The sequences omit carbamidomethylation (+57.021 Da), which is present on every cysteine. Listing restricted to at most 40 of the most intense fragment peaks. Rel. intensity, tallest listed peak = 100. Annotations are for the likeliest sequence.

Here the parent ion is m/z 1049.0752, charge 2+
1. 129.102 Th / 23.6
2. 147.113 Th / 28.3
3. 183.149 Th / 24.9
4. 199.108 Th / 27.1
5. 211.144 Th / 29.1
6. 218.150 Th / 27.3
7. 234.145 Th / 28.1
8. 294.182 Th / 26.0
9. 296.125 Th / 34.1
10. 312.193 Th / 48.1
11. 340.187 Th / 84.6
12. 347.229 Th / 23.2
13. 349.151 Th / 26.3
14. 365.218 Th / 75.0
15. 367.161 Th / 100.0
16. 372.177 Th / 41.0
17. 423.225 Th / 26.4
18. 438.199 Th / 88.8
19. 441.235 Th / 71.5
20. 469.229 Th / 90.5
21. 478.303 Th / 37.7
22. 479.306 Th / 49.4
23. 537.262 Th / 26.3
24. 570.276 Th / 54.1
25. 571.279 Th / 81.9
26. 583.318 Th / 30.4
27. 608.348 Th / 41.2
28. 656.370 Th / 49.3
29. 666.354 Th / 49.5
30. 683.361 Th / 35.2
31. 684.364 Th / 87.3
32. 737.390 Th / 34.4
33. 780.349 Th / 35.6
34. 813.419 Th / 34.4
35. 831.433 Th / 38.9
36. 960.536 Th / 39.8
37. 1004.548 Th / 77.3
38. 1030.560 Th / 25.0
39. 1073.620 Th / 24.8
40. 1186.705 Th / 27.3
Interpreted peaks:
ion	m/z
y1	147.113
y2	234.145
y3	347.229
y9	960.536
y10	1073.620
y11	1186.705
y1-H2O	129.102
b3-H2O	296.125
b4-H2O	367.161
b5-H2O	438.199
b6-H2O	537.262
b8-H2O	780.349
a2	199.108
Candidates, best first: {"EPSAAVNEILLGNESLLLSK": "highly likely"}
PTMs: none | Molecular formula: C92H157N23O32 | Theoretical neutral mass: 2096.1365 Da | Precursor mass error: -0.3 ppm | Intensity explained: 28%

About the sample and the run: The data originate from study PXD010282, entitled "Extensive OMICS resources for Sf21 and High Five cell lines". Species listed for the study: Spodoptera frugiperda and Trichoplusia ni. Recorded for this sample: strain: Sf21; material: cells; extract: tryptic peptides, high pH reversed-phase prefractionated; method: MaxQuant Andromeda peak list, HCD FTMS. Digestion of the proteins employed trypsin. These are deconvoluted peaks, so an ion of higher charge, the precursor included, can appear at its 1+ m/z.